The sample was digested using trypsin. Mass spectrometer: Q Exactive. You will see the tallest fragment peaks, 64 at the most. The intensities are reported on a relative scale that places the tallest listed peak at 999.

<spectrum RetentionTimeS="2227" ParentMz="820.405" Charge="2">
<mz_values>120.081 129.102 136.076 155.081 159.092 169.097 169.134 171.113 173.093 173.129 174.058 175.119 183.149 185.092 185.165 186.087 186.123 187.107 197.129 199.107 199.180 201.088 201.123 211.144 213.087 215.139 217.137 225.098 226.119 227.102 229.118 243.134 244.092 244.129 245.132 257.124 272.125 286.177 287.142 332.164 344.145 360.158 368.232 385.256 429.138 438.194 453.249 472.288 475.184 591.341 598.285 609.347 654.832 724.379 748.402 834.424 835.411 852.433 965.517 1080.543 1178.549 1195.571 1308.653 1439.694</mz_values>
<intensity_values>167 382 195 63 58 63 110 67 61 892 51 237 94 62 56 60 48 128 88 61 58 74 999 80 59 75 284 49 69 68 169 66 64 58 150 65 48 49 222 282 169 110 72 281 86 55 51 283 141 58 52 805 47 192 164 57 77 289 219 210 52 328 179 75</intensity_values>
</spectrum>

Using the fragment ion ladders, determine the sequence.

A precursor at m/z 820.405 with charge 2+ means a neutral mass of 1638.795 Da.

The y ladder begins at 19.018 (water plus a proton) and is read from the C-terminus:
y1 175.119: +156.101 = R
y3 385.256: +210.137 = a gap (could be L/I + P, in either order)
y4 472.288: +87.032 = S
y5 609.347: +137.059 = H
y6 724.379: +115.032 = D
y7 852.433: +128.054 = Q
y8 965.517: +113.084 = L/I
y9 1080.543: +115.026 = D
y10 1195.571: +115.028 = D
y11 1308.653: +113.082 = L/I
y12 1439.694: +131.041 = M
From the last y ion to the whole peptide (MH+): 200.11 = a gap (could be L/I + S, or T + V, in either order)

b-ion series, N-terminus onward, starting at 1.007 (a proton):
b2 201.123: +200.116 = a gap (could be L/I + S, or T + V, in either order)
b3 332.164: +131.041 = M

Partial sequence: <gap 200.116>MLDDLQDHS<gap 210.137>R. L = Leu or Ile.

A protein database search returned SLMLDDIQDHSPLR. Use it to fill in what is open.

SL accounts for the 200.116 gap (calc. 200.116).
PL accounts for the 210.137 gap (calc. 210.137).
Its calculated mass is 1638.804 Da, and the precursor gives 1638.795.

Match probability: 0.99
Fragment assignments: y1 +R = 175.119, y3 +PL = 385.256, y4 +S = 472.288, y5 +H = 609.347, y6 +D = 724.379, y7 +Q = 852.433, y8 +I = 965.517, y9 +D = 1080.543, y10 +D = 1195.571, y10++ = 598.285, y11 +L = 1308.653, y11++ = 654.832, y12 +M = 1439.694, b2 +SL = 201.123, b3 +M = 332.164, y3-NH3 = 368.232, y5-H2O = 591.341, y7-H2O = 834.424, y7-NH3 = 835.411, y10-NH3 = 1178.549, a2 = 173.129, int(PL-CO) = 183.149, int(SP) = 185.092, int(PL) = 211.144, int(LM-CO) = 217.137, int(HS) = 225.098, int(LD) = 229.118, int(QD) = 244.092, int(LM) = 245.132, int(LDD) = 344.145, int(MLD) = 360.158, int(MLDD) = 475.184